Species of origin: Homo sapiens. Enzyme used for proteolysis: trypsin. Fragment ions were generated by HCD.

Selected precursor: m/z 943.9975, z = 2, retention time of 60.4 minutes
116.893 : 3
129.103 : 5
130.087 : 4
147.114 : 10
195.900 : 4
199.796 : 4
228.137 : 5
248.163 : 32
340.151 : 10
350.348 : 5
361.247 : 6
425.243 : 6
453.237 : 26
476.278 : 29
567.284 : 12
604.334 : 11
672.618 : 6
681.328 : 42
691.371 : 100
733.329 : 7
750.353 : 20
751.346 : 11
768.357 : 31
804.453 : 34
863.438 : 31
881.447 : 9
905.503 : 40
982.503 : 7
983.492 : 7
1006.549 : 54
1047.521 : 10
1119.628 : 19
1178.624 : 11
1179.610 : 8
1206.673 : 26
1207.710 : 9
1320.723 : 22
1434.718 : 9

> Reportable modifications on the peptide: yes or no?
Yes, specifically cyclisation to pyroglutamate on the N-terminus.

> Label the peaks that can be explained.
147.114,y1 +K
248.163,y2 +T
361.247,y3 +I
476.278,y4 +D
604.334,y5 +Q
691.371,y6 +S
804.453,y7 +L
905.503,y8 +T
1006.549,y9 +T
1119.628,y10 +L
1206.673,y11 +S
1320.723,y12 +N
340.151,b3 +[Gln->pyro-Glu]-QDI
453.237,b4 +L
567.284,b5 +N
681.328,b6 +N
768.357,b7 +S
881.447,b8 +L
982.503,b9 +T
129.103,y1-H2O
130.087,y1-NH3
750.353,b7-H2O
751.346,b7-NH3
863.438,b8-H2O
1178.624,b11-H2O
1179.610,b11-NH3
425.243,a4
228.137,int LN

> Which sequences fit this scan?
[Gln->pyro-Glu]-QDILNNSLTTLSQDITK
Reliability: firm, 99%

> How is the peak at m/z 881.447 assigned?
The m/z 881.447 peak is b8, meaning the first 8 residues (QDILNNSL), charge 1+.